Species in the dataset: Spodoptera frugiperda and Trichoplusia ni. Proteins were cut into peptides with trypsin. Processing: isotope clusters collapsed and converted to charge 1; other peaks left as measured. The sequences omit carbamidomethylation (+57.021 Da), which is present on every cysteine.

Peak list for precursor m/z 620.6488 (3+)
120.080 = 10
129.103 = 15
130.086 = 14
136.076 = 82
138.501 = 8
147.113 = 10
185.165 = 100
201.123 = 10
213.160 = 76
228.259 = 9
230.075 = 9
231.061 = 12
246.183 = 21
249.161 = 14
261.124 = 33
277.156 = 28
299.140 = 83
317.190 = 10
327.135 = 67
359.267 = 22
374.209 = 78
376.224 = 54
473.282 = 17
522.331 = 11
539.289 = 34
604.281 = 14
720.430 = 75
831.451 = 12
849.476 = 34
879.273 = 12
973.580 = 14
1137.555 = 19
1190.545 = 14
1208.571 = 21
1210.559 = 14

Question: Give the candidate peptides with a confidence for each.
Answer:
  VIYYIDDEETPYLVK (almost certain)

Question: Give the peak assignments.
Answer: y1 (147.113), y2 (246.183), y3 (359.267), y4 (522.331), y6 (720.430), y7 (849.476), y10 (1208.571), b2 (213.160), b3 (376.224), b4 (539.289), y1-H2O (129.103), y1-NH3 (130.086), a2 (185.165), internal-DD (231.061), internal-IY-CO (249.161), internal-PY (261.124), internal-IY (277.156), internal-YY-CO (299.140), internal-YY (327.135), internal-PYL (374.209), immonium Y (136.076)

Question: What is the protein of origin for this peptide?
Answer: Segment polarity protein dishevelled homolog DVL-3 isoform X1 (LOC118278600, A0A9R0E586, Spodoptera frugiperda), residues 6 to 20; number of other genes with the same peptide: 3.

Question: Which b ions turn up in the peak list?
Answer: b2, b3 and b4.

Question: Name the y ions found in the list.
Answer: y1, y2, y3, y4, y6, y7 and y10.

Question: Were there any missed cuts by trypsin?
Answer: Zero missed sites.